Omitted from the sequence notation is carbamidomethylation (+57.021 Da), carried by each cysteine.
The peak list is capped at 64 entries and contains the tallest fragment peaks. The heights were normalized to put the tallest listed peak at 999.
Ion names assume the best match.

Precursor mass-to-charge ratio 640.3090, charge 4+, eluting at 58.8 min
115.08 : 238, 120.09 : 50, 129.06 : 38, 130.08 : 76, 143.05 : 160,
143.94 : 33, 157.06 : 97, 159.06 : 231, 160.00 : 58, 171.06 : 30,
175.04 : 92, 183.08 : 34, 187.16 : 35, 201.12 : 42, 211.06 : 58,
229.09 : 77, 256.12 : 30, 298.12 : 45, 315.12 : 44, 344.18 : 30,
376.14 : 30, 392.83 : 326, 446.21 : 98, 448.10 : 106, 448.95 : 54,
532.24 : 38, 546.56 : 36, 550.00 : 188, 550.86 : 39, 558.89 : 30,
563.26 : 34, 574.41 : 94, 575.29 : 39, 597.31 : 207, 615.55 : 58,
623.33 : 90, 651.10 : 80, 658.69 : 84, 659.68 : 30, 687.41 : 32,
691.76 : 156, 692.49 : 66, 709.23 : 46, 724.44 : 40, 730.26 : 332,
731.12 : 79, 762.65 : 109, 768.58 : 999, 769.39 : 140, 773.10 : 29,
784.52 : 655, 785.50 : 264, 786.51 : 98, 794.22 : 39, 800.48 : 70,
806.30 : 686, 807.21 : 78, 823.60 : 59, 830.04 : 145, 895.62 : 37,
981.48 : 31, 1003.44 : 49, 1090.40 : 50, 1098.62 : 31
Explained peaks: 115.08 a2, 143.05 b2, 157.06 y1-H2O, 159.06 imm W, 175.04 y1, 229.09 y2-NH3, 256.12 b3, 392.83 y7^2+, 446.21 y4, 550.00 y9^2+, 574.41 y5, 575.29 y5 isotope, 651.10 y11^2+, 658.69 y17^3+, 687.41 y6, 691.76 y18^3+, 730.26 y19^3+, 768.58 y20^3+, 773.10 y13^2+, 784.52 y7, 785.50 y7 isotope, 806.30 y21^3+, 830.04 y22^3+, 1098.62 y9
Suggested sequence: AAIDDVERGSEDSDWQPLKEAAR - 0.99
Chemical formula: C107H168N32O41
Calculated mass: 2557.2045 Da
Mass error: +0.9 ppm
Matched intensity: 69%
Residues the ladder does not order: E7-S10, E11-D12, S13-D14, W15-Q16, E20-A22

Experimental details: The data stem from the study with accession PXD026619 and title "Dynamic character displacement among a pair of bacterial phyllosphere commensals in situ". The study covers Rhizobium sp. Leaf68 and Sphingomonas sp. Leaf257. The digest was prepared with trypsin. Acquisition details: instrument Orbitrap Fusion, fragmentation HCD. The fragment scans are low resolution (about ±0.5 m/z).